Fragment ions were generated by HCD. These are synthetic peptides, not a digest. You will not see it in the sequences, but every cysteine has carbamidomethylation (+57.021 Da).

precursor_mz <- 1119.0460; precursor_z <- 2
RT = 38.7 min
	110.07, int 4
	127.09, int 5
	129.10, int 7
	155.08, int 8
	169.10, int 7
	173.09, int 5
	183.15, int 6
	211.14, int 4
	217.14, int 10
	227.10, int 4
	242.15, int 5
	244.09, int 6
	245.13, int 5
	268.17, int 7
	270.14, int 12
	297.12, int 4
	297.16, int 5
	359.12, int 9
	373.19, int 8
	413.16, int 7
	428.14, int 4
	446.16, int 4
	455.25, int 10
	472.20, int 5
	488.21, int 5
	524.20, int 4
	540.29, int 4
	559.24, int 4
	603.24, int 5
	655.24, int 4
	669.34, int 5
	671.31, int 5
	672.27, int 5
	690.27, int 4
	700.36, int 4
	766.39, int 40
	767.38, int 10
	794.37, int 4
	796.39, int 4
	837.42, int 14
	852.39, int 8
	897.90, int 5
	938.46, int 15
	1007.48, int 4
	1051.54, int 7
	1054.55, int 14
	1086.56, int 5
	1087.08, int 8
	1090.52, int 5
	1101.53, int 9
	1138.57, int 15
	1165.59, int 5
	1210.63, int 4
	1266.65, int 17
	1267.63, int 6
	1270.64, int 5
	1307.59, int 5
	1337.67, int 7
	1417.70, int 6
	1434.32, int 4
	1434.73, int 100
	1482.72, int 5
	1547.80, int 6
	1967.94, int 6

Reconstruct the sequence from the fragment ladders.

The precursor sits at m/z 1119.0460 with charge 2+, so the neutral mass is 2236.077 Da.

Series: y; read from: C-terminus; start: water plus a proton (19.018):
y2 173.09: +154.07 = a gap that fits G + P (order open)
y3 270.14: +97.05 = P
y5 540.29: +270.15 = a gap that fits N + R (order open)
y6 669.34: +129.05 = E
y7 766.39: +97.05 = P
y8 837.42: +71.03 = A
y9 938.46: +101.04 = T
y10 1051.54: +113.08 = L/I
y11 1138.57: +87.03 = S
y(n) 1266.65: +128.08 = possibly K
y(n) 1337.67: +71.02 = A
y(n) 1434.73: +97.06 = P
y(n) 1547.80: +113.07 = L/I
Whole peptide (MH+) minus the last y ion: 689.28 = an unread stretch

b series, N-terminal end first, starting from the mass of a proton (1.007):
b2 245.13: +244.12 = a gap that fits F + P, or L/I + M (order open)
b3 373.19: +128.06 = Q
b4 488.21: +115.02 = D
b5 603.24: +115.03 = D
b6 690.27: +87.03 = S
b(n) 1967.94: +1277.67 = an unread stretch
Last b ion to MH+ minus water: 251.13 = an unread stretch

Sequence with mass gaps: {244.12}QDDSLPA{128.08}SLTAPE{270.15}P{154.07}. I and L are not distinguished.

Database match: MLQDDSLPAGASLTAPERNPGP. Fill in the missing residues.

ML weighs 244.125, for the gap of 244.12.
GA weighs 128.059, for the gap of 128.08.
RN weighs 270.144, for the gap of 270.15.
GP weighs 154.074, for the gap of 154.07.
Calculated mass 2236.079 Da; observed 2236.077 Da.

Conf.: 99%
Fragment annotation:
ion	m/z
y2-H2O	155.08
internal-PA	169.10
y2	173.09
internal-LP-CO	183.15
internal-LP	211.14
a2	217.14
internal-PE	227.10
internal-LQ	242.15
internal-QD	244.09
b2	245.13
y3	270.14
internal-PAGA	297.16
internal-QDD	359.12
b3	373.19
internal-LQDD	472.20
b4	488.21
y5	540.29
b5	603.24
y6	669.34
b6-H2O	672.27
b6	690.27
y7	766.39
y8	837.42
y9	938.46
y10	1051.54
y11	1138.57
y13	1266.65
y14	1337.67
y15-NH3	1417.70
y15	1434.73
y16	1547.80
b19	1967.94